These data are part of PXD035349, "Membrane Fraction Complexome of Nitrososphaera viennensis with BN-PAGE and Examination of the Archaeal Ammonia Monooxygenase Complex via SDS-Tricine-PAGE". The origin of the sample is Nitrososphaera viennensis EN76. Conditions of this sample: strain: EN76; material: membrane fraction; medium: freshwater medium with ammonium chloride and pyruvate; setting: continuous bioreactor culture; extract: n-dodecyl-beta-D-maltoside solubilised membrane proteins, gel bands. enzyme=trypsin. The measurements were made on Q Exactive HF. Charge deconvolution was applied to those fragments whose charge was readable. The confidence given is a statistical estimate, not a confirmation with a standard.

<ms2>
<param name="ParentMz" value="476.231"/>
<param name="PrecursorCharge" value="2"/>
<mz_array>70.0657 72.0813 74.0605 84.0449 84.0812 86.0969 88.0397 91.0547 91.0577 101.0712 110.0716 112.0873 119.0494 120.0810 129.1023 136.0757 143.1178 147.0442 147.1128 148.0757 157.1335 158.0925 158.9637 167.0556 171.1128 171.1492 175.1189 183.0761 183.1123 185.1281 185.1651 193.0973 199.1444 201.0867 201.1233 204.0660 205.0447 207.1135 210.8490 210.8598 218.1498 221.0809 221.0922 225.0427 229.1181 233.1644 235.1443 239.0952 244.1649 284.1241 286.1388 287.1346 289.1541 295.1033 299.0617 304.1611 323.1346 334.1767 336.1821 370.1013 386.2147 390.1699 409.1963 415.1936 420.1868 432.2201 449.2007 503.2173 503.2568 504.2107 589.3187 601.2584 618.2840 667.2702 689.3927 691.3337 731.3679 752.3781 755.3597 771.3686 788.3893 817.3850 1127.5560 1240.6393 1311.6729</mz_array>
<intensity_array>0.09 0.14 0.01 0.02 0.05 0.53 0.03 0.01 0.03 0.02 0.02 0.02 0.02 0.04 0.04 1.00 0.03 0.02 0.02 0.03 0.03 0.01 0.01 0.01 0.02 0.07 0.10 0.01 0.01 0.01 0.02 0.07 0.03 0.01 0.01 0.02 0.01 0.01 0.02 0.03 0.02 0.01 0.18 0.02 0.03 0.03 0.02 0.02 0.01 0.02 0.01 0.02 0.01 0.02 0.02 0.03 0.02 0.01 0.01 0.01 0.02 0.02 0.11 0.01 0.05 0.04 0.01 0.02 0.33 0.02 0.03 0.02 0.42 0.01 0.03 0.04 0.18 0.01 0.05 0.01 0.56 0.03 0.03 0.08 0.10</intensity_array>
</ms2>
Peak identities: 175.1189 (y1); 304.1611 (y2); 432.2201 (y3); 503.2568 (y4); 618.2840 (y5); 731.3679 (y6); 788.3893 (y7); 221.0922 (b2); 334.1767 (b3); 449.2007 (b4); 158.0925 (y1-17); 287.1346 (y2-17); 415.1936 (y3-17); 601.2584 (y5-17); 771.3686 (y7-17); 193.0973 (a2); 143.1178 (int(GL-28)); 171.1128 (int(GL)); 201.1233 (int(LD-28)); 229.1181 (int(LD)); 286.1388 (int(GLD)); 84.0449 (Imm-E-18); 86.0969 (Imm-L/I); 88.0397 (Imm-D); 101.0712 (Imm-Q); 112.0873 (Imm-R-17); 136.0757 (Imm-Y)
Likeliest peptide: YGLDAQER
Confidence: 0.99
Formula: C40H62N12O15 | Share of listed intensity explained: 68% | Backbone bonds with an ion: 7 of 7 | Source protein: SpaA-like prealbumin fold domain-containing protein (NVIE_030270, A0A060HLB2) | Protein positions: 351-358 | Protein's organism: Nitrososphaera viennensis | Neutral mass: 950.447 Da | Order not shown by the fragments: none